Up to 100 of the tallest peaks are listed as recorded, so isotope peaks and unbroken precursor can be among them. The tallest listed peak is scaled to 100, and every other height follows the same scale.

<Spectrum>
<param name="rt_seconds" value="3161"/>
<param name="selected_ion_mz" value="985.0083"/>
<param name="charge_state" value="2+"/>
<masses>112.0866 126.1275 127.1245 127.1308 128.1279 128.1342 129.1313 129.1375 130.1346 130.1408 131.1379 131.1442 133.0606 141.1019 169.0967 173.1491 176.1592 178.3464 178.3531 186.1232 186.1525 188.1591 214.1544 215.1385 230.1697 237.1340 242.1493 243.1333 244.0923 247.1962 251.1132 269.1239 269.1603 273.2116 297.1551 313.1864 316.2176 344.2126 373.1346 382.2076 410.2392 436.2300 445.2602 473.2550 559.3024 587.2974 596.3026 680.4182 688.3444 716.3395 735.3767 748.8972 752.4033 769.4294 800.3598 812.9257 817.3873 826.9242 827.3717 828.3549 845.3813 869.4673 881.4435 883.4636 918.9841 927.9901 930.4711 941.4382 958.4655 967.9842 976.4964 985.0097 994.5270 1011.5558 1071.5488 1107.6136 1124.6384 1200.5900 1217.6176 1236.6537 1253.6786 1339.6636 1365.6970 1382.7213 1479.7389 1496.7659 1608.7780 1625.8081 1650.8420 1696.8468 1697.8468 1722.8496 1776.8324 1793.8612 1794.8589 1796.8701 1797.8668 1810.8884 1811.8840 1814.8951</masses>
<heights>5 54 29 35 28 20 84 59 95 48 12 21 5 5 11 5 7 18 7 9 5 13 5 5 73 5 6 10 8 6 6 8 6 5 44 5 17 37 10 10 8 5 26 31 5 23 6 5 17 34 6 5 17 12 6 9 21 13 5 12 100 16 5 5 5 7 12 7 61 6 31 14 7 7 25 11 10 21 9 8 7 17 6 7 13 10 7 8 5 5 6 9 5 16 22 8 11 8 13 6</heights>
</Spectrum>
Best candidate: [+229.1629]-NENEEILERPAQLAN (99%)
Mods: a TMT 6/10/11-plex tag on the N-terminus
Monoisotopic mass: 1968.0115 Da
Mass error: -4.8 ppm
Matched intensity: 82%
Bond coverage: 11 of 14
Organism: Homo sapiens
Observed mass: 1968.002 Da
Peak annotations:
112.0866  imm(R-NH3)
126.1275  tag reporter
127.1245  tag reporter
127.1308  tag reporter
128.1279  tag reporter
128.1342  tag reporter
129.1313  tag reporter
129.1375  tag reporter
130.1346  tag reporter
130.1408  tag reporter
131.1379  tag reporter
131.1442  tag reporter
133.0606  y1
141.1019  internal-PA-CO
169.0967  internal-PA
214.1544  internal-QL-CO
215.1385  internal-EI-CO
230.1697  tag ion
242.1493  internal-QL
243.1333  internal-EI
244.0923  internal-EN
297.1551  internal-PAQ
313.1864  internal-AQL
316.2176  a1
344.2126  b1
373.1346  internal-ENE
410.2392  internal-PAQL
445.2602  a2
473.2550  b2
559.3024  a3
587.2974  b3
596.3026  y6-NH3
688.3444  a4
716.3395  b4
752.4033  y7-NH3
769.4294  y7
817.3873  a5
826.9242  b12^2+
827.3717  b5-H2O
828.3549  b5-NH3
845.3813  b5
881.4435  y8-NH3
883.4636  b13^2+
918.9841  b14^2+
930.4711  a6
941.4382  b6-NH3
958.4655  b6
976.4964  precursor-NH3^2+
985.0097  precursor^2+
994.5270  y9-NH3
1011.5558  y9
1071.5488  b7
1107.6136  y10-NH3
1124.6384  y10
1200.5900  b8
1236.6537  y11-NH3
1253.6786  y11
1339.6636  b9-NH3
1365.6970  y12-NH3
1382.7213  y12
1479.7389  y13-NH3
1496.7659  y13
1608.7780  y14-NH3
1625.8081  y14

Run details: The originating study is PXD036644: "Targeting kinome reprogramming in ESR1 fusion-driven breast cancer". Organisms in this study: Homo sapiens and Mus musculus. Sample details: material: patient-derived xenograft tumor; clinical group: ER-positive breast cancer; fraction: 05. Protease used: trypsin. Data were collected with HCD fragmentation on LTQ Orbitrap.